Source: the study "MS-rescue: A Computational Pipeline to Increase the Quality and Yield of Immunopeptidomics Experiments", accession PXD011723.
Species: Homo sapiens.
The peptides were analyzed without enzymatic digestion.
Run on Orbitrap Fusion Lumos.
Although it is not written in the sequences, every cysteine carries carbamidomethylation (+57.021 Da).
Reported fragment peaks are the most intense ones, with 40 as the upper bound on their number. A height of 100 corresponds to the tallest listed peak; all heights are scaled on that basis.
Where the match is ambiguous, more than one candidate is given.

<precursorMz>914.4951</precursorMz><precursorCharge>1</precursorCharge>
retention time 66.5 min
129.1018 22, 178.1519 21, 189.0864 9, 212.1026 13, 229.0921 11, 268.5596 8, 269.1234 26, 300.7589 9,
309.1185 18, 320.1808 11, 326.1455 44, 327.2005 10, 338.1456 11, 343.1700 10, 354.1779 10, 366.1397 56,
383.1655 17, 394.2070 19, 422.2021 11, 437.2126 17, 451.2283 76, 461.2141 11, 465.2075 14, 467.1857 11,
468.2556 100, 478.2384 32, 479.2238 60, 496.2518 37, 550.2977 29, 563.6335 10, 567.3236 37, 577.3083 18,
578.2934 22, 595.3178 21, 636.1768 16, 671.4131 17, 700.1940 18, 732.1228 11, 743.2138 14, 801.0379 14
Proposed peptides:
1) GPNGGIVTSL [near certain]
Modified residues: none
Formula: C39H67N11O14
Precursor error: +1.0 ppm
Bond coverage: 5 of 9
Protein: GPN-loop GTPase 1 (GPN1, Q9HCN4)
Protein's organism: Homo sapiens
Annotated peaks:
internal NGG: 229.0921
b3: 269.1234
y3: 320.1808
b4: 326.1455
internal GGIV: 327.2005
b5-NH3: 366.1397
b5: 383.1655
a6: 468.2556
b6-H2O: 478.2384
b6-NH3: 479.2238
b6: 496.2518
a7: 567.3236
b7-H2O: 577.3083
b7-NH3: 578.2934
b7: 595.3178